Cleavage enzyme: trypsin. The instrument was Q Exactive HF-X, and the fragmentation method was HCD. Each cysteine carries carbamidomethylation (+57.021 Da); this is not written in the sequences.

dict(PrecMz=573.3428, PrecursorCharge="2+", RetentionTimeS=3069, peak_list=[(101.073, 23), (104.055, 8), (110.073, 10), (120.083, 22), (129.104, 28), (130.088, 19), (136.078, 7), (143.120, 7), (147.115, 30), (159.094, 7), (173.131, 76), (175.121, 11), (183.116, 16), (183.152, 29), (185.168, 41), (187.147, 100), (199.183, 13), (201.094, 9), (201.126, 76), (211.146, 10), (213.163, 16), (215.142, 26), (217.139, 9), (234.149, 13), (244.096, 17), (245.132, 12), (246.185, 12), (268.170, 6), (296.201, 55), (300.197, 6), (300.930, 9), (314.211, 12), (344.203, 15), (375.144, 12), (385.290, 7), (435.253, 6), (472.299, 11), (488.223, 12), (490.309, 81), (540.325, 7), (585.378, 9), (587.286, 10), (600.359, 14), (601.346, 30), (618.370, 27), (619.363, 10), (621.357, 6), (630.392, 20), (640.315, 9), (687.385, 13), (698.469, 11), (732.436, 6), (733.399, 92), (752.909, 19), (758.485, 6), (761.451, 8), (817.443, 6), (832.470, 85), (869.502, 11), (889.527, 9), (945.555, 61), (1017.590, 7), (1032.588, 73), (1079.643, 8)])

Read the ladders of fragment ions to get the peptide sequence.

In neutral form, the 2+ precursor at m/z 573.3428 has a mass of 1144.671 Da.

y series (read from the C-terminus; start 19.018, water plus a proton):
y1 147.115: +128.097 = K
y2 246.185: +99.070 = V
y4 490.309: +244.124 = a gap (could be F + P, or L/I + M, in either order)
y5 618.370: +128.061 = Q
y6 733.399: +115.029 = D
y7 832.470: +99.071 = V
y8 945.555: +113.085 = L/I
y9 1032.588: +87.033 = S
What is left from the last y ion to MH+: 113.09 = L/I

Start at 1.007 (a proton) and follow the b series from the N-terminus:
b2 201.126: +200.119 = a gap (could be L/I + S, or T + V, in either order)
b3 314.211: +113.085 = L/I

Result: LSLVDQ[244.124]VK, incomplete where a mass is shown. Each L may be isoleucine.

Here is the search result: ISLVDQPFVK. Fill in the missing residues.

Gap 244.124 -> PF (244.121)
The whole peptide comes to 1144.649 Da, against 1144.671 measured.

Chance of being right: 99%
Explained peaks:
immonium Q 101.073
immonium F 120.083
y1-H2O 129.104
y1-NH3 130.088
y1 147.115
a2 173.131
b2-H2O 183.116
internal LV-CO 185.168
b2 201.126
internal LV 213.163
internal PF-CO 217.139
internal DQ 244.096
internal PF 245.132
y2 246.185
b3-H2O 296.201
internal SLV 300.197
b3 314.211
internal PFV 344.203
y4-H2O 472.299
internal DQPF 488.223
y4 490.309
y5-NH3 601.346
y5 618.370
y6 733.399
y7 832.470
y8 945.555
y9 1032.588